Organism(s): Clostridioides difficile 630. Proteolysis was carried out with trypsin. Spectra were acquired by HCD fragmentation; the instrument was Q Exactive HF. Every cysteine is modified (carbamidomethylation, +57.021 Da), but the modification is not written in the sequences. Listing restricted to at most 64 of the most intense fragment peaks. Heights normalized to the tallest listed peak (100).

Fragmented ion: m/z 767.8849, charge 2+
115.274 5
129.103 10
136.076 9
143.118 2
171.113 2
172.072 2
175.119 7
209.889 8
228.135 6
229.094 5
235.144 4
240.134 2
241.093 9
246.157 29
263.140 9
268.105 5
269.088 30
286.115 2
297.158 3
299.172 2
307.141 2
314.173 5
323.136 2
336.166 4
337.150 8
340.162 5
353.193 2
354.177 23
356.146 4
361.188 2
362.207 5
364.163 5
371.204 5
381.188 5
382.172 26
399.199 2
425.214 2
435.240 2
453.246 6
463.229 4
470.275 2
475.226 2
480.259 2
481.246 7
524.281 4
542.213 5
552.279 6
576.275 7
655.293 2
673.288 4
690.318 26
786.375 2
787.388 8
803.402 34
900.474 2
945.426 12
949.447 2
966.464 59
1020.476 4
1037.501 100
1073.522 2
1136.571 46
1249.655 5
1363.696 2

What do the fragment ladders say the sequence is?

The precursor is at m/z 767.8849, its charge is 2+, and its neutral mass is 1533.755 Da.

Reading from the C-terminal end, the y series starts at water plus a proton (19.018):
y1 175.119: +156.101 = R
y2 246.157: +71.038 = A
y4 475.226: +229.069 = possibly D + N (order not shown)
y5 576.275: +101.049 = T
y6 690.318: +114.043 = N
y7 803.402: +113.084 = L/I
y8 966.464: +163.062 = Y
y9 1037.501: +71.037 = A
y10 1136.571: +99.070 = V
y11 1249.655: +113.084 = L/I
y? 1363.696: +114.041 = possibly N, or G + G
Spacing between the final y ion and MH+: 171.07 = possibly G + N (order not shown)

The b series is read from the N-terminus and starts from a proton (1.007):
b2 172.072: +171.065 = possibly G + N (order not shown)
b3 229.094: +57.022 = G
b4 286.115: +57.021 = G
b5 399.199: +113.084 = L/I

Together the steps give (171.065 Da)GGLVAYLNT(229.069 Da)AR, with each open stretch written as its mass. Mass does not tell L from I, so L stands for either.

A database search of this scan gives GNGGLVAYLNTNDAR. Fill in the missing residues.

GN weighs 171.064, for the gap of 171.065.
ND weighs 229.070, for the gap of 229.069.
Total: 1533.754 Da calculated, 1533.755 Da from the precursor.

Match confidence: probable
Peak labels:
  136.076 imm. Y
  143.118 internal-GL-CO
  171.113 internal-GL
  172.072 b2
  175.119 y1
  228.135 internal-LN
  229.094 b3
  246.157 y2
  268.105 b4-H2O
  269.088 b4-NH3
  286.115 b4
  371.204 a5
  381.188 b5-H2O
  382.172 b5-NH3
  399.199 b5
  475.226 y4
  480.259 b6-H2O
  481.246 b6-NH3
  552.279 b7-NH3
  576.275 y5
  673.288 y6-NH3
  690.318 y6
  786.375 y7-NH3
  803.402 y7
  949.447 y8-NH3
  966.464 y8
  1020.476 y9-NH3
  1037.501 y9
  1136.571 y10
  1249.655 y11
  1363.696 y13